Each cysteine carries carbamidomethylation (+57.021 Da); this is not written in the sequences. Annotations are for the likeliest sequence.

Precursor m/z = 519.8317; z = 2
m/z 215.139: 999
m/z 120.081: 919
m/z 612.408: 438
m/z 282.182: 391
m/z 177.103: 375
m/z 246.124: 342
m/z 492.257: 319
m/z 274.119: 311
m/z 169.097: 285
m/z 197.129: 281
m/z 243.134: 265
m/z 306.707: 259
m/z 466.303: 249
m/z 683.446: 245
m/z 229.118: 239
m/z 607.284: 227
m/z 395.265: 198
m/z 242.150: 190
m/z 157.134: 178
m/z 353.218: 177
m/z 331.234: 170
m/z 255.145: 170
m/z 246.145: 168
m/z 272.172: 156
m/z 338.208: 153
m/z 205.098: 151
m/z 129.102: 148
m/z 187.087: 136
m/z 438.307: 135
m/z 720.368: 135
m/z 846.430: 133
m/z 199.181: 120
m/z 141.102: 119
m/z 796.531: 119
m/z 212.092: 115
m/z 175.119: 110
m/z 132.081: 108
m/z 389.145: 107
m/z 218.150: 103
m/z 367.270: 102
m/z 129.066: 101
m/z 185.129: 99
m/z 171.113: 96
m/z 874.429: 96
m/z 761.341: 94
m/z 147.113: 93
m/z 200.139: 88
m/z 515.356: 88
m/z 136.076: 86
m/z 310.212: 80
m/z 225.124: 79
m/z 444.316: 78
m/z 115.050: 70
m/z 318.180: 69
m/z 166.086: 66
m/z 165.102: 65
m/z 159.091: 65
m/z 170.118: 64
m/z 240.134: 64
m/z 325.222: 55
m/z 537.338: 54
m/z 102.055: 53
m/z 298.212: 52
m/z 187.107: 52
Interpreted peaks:
- y1 +K, 147.113
- y2 +A, 218.150
- y3 +L, 331.234
- y4 +L, 444.316
- y5 +A, 515.356
- y6 +P, 612.408
- y6 2+, 306.707
- y7 +A, 683.446
- y8 +I, 796.531
- b2 +EI, 243.134
- y1-H2O, 129.102
- y2-H2O, 200.139
- b2-H2O, 225.124
- b3-H2O, 338.208
- a1, 102.055
- a2, 215.139
- int. APA, 240.134
- int. IAP, 282.182
- int. IIA, 298.212
- int. IAPA, 353.218
- int. IIAP, 395.265
- int. PALLA, 466.303
Candidates, best first:
* EIIAPALLAK: 99%
Mods: none | Theoretical neutral mass: 1037.6485 Da | Matched intensity: 40% | Order not shown by the fragments: E1-I2
Apparently also in the isolation window: GFLIDGYPR (2+, m/z 519.27): y1 175.119, b2 205.098, y2 272.172, b3 318.180, y4 492.257, y5 607.284, y6 720.368

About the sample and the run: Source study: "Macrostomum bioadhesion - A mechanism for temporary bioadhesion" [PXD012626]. The sample was prepared from Macrostomum lignano. Recorded for this sample: strain: DV1. Protein cleavage by trypsin. MS2 spectra: HCD, acquired on Q Exactive.